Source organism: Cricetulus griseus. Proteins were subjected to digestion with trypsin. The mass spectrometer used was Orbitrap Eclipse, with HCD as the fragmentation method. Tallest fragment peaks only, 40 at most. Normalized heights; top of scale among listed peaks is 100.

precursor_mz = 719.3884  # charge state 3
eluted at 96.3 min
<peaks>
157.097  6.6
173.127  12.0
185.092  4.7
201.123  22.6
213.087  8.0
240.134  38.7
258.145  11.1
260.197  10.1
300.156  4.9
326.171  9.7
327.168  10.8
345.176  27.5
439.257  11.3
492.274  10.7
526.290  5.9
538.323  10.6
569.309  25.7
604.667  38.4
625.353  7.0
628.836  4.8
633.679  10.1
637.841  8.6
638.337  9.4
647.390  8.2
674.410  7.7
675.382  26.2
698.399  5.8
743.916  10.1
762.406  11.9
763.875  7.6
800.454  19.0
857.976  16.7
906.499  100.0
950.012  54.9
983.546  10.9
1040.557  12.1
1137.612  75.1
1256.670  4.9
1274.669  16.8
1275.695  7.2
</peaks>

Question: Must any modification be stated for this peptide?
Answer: No, there is none to report.

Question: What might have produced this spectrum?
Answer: GSISPDLLVHPGPPDTAEILK
Confidence: very high

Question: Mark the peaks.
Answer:
m/z 260.197: y2
m/z 674.410: y6
m/z 983.546: y9
m/z 492.274: y9++
m/z 1040.557: y10
m/z 1137.612: y11
m/z 569.309: y11++
m/z 1274.669: y12
m/z 637.841: y12++
m/z 743.916: y14++
m/z 800.454: y15++
m/z 857.976: y16++
m/z 906.499: y17++
m/z 950.012: y18++
m/z 633.679: y18+++
m/z 258.145: b3
m/z 345.176: b4
m/z 1256.670: y12-H2O
m/z 628.836: y12-H2O++
m/z 240.134: b3-H2O
m/z 327.168: b4-H2O
m/z 157.097: internal SP-CO
m/z 173.127: internal SI-CO
m/z 185.092: internal SP
m/z 201.123: internal SI
m/z 213.087: internal PD
m/z 326.171: internal PDL
m/z 439.257: internal PDLL
m/z 538.323: internal PDLLV
m/z 675.382: internal PDLLVH